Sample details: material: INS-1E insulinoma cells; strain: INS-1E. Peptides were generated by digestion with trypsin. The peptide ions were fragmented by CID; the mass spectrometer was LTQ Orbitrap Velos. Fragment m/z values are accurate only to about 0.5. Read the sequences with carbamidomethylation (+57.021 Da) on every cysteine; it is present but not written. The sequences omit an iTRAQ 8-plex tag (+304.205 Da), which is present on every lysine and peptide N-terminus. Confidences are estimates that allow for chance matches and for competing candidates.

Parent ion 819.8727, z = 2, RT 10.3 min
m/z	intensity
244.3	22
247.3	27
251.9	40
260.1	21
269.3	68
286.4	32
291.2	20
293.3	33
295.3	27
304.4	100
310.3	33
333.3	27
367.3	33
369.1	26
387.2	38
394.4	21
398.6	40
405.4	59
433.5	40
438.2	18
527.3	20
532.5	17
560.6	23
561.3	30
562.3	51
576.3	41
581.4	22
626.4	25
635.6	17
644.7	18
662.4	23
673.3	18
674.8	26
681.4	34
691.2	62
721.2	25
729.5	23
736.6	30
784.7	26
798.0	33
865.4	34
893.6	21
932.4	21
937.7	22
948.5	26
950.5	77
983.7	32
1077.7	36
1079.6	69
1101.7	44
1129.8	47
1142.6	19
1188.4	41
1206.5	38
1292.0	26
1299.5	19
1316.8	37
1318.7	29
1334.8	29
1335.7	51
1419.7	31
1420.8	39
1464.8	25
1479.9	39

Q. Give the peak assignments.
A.
mz,ion
304.4,y2
405.4,a1
433.5,b1 or y3
561.3,b2
562.3,y4
662.4,a3
673.3,b3-17 or y5-18
691.2,y5
932.4,y7-17
948.5,b5
1077.7,b6
1206.5,y9
1318.7,b8-17
1335.7,b8
1464.8,b9

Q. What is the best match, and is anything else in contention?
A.
* QQEEEEEEER (almost certain)

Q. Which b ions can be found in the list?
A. b2, b5, b6, b8 and b9.

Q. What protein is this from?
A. Chromogranin-A (Chga, P10354, Rattus norvegicus), residues 342 to 351.

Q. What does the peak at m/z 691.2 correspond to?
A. At m/z 691.2: y5, corresponding to the last 5 residues (EEEER), charge 1+.

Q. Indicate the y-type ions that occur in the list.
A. y2, y4, y5 and y9.